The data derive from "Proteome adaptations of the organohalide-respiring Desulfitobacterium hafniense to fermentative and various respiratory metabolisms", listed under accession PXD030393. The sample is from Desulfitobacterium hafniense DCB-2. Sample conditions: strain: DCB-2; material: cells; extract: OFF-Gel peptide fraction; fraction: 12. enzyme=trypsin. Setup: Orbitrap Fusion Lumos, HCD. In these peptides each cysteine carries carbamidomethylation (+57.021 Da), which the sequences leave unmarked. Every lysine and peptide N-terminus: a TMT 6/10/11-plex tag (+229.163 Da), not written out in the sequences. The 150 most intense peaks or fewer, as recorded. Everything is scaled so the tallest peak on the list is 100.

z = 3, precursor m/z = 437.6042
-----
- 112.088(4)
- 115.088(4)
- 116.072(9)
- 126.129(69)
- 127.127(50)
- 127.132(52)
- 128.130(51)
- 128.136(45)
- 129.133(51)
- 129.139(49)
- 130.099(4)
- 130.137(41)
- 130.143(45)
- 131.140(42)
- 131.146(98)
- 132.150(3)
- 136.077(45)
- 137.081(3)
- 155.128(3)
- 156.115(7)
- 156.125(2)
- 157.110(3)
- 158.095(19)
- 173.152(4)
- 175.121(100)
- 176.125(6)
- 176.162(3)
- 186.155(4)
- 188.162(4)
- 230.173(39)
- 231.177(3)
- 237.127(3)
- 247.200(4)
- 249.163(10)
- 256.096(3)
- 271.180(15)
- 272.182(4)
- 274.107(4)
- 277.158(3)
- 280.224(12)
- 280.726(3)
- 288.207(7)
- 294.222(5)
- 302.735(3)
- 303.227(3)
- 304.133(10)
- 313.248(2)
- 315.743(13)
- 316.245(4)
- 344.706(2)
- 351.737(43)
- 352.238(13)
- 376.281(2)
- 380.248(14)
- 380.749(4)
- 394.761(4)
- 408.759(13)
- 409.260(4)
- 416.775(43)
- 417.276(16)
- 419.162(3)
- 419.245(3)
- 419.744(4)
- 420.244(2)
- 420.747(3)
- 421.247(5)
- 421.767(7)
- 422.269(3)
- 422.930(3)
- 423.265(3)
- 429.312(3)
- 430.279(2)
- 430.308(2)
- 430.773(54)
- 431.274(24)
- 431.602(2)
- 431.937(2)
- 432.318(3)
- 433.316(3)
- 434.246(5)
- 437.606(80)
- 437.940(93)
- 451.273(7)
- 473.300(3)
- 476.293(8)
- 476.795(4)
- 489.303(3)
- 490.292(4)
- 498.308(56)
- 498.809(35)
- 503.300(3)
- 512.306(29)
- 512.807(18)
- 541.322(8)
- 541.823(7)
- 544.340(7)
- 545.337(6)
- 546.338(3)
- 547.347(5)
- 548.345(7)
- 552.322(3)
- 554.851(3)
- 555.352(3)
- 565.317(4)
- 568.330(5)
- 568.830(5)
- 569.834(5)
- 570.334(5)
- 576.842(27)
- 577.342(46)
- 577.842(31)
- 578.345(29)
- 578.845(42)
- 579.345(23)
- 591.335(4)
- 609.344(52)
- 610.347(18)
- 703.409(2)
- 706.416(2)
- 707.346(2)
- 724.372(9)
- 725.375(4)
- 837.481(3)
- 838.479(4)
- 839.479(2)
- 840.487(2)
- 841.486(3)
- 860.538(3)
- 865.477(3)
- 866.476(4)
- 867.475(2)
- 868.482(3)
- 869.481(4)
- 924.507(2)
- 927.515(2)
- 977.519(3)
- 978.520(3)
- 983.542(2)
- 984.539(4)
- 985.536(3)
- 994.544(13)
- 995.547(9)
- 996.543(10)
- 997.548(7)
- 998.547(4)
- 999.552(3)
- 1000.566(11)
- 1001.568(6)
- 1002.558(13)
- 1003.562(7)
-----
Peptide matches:
- KDGTYIR (99%)
Theoretical neutral mass: 1309.7760 Da
Precursor error: +11.3 ppm
From protein: Large ribosomal subunit protein uL14 (rplN, B8G1X6)
Location: 72-78
Protein's organism: Desulfitobacterium hafniense
Residues the ladder does not order: none
Peaks accounted for: 175.121: y1; 288.207: y2; 451.273: y3; 552.322: y4; 609.344: y5; 724.372: y6; 294.222: b1++; 351.737: b2++; 380.248: b3++; 860.538: b4; 430.773: b4++; 512.306: b5++; 157.110: y1-H2O; 158.095: y1-NH3; 271.180: y2-NH3; 434.246: y3-NH3; 591.335: y5-H2O; 707.346: y6-NH3; 421.767: b4-H2O++; 503.300: b5-H2O++; 431.602: precursor-H2O+++; 437.606: precursor+++; 249.163: int. YI-CO; 256.096: int. DGT-H2O; 274.107: int. DGT; 277.158: int. YI; 112.088: Imm-R-NH3; 136.077: Imm-Y; 230.173: intact tag; 126.129: reporter; 127.127: reporter; 127.132: reporter; 128.130: reporter; 128.136: reporter; 129.133: reporter; 129.139: reporter; 130.137: reporter; 130.143: reporter; 131.140: reporter; 131.146: reporter; 132.150: reporter M+1; 137.081: Imm-Y M+1; 176.125: y1 M+1; 231.177: intact tag M+1; 272.182: y2-NH3 M+1; 352.238: b2++ M+1; 380.749: b3++ M+1; 422.269: b4-H2O++ M+1; 431.274: b4++ M+1; 431.937: precursor-H2O+++ M+1; 437.940: precursor+++ M+1; 512.807: b5++ M+1; 610.347: y5 M+1; 725.375: y6 M+1